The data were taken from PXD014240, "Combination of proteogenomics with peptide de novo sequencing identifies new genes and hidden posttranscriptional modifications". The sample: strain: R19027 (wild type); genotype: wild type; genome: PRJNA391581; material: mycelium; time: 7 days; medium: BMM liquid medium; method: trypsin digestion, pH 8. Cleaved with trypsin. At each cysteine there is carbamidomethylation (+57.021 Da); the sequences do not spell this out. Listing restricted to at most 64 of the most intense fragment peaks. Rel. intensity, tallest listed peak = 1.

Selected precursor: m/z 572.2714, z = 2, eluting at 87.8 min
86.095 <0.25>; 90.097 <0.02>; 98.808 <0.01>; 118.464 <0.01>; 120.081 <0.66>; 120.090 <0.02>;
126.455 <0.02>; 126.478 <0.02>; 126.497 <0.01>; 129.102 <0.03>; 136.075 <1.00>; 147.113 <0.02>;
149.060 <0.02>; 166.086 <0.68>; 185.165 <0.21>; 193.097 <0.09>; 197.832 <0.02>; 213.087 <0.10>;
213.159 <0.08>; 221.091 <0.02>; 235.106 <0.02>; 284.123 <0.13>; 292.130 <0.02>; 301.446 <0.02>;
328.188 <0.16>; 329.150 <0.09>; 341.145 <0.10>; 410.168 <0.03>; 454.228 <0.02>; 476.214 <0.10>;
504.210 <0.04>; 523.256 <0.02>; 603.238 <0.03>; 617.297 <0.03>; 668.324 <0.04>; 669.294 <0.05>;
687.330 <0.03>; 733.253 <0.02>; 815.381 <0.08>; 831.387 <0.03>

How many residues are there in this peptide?
Length: 10 residues.

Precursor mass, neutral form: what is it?
By the relation M = (m/z − 1.00728) × 2, M is 1142.528 Da.

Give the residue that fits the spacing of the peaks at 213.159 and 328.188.
The gap equals 115.029 and corresponds to aspartate (D), which has a residue mass of 115.027.

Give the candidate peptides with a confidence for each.
- LVDFPDAGYF (high, 99%)

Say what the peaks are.
166.086 -> y1 | 329.150 -> y2 | 669.294 -> y6 | 213.159 -> b2 | 328.188 -> b3 | 687.330 -> b6 | 815.381 -> b8 | 185.165 -> a2 | 193.097 -> int. GY-CO | 213.087 -> int. PD | 221.091 -> int. GY | 284.123 -> int. PDA | 292.130 -> int. AGY | 341.145 -> int. PDAG | 504.210 -> int. PDAGY | 86.095 -> imm. L/I | 120.081 -> imm. F | 136.075 -> imm. Y

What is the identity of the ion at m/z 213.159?
Peak at m/z 213.159, assigned b2: the first 2 residues (LV), charge 1+.

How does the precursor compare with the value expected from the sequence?
With a calculated m/z of 572.2715, the error comes to -0.2 ppm.

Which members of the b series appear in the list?
b2, b3, b6 and b8.

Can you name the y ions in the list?
y1, y2 and y6.